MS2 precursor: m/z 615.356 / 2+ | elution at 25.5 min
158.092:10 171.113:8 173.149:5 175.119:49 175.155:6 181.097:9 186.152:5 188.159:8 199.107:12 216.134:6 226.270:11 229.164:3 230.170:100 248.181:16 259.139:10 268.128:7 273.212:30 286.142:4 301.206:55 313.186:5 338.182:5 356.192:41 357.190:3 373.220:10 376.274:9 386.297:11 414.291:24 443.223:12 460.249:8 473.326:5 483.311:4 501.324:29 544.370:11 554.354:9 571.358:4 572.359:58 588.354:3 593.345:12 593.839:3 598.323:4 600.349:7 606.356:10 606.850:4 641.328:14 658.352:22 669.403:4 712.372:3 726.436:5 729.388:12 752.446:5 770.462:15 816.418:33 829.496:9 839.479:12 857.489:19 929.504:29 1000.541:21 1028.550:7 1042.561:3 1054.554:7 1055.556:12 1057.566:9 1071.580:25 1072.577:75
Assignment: [TMT6plex]-AISAPTSPTR
Confidence: very strong, 99%
Modified residues: a TMT 6/10/11-plex tag on the N-terminus
Theoretical neutral mass: 1228.6978 Da
Intensity explained: 69%
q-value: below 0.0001
Organism: Homo sapiens
Stretches of unproven order: P5-T6, P8-T9
Annotated peaks: 230.17 cleaved tag; 572.36 b(4); 301.21 b(1); 175.12 y(1); 356.19 y(3)-NH3; 816.42 y(8); 273.21 a(1); 501.32 b(3); 929.50 y(9); 414.29 b(2); 658.35 y(6); 857.49 b(7); 770.46 b(6); 641.33 y(6)-NH3; 443.22 y(4)-NH3; 199.11 internal PT; 839.48 b(7)-H2O; 729.39 y(7); 386.30 a(2); 259.14 y(2)-NH3; 158.09 y(1)-NH3; 606.36 precursor-H2O^2; 373.22 y(3); 829.50 a(7); 181.10 internal PT-H2O; 554.35 b(4)-H2O; 171.11 internal PT-CO; 460.25 y(4); 268.13 internal PTS-H2O; 752.45 b(6)-H2O; 473.33 a(3); 286.14 internal PTS; 483.31 b(3)-H2O

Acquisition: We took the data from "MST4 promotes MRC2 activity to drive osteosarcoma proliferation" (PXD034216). Sample source (organism): Homo sapiens. Conditions of this sample: strain: SaOS-2; material: osteosarcoma cells; tmt mix: MST4 overexpression and empty vector control, three replicates each. The digestion used trypsin. The fragmentation method was HCD, and the measurements were made on Orbitrap Fusion.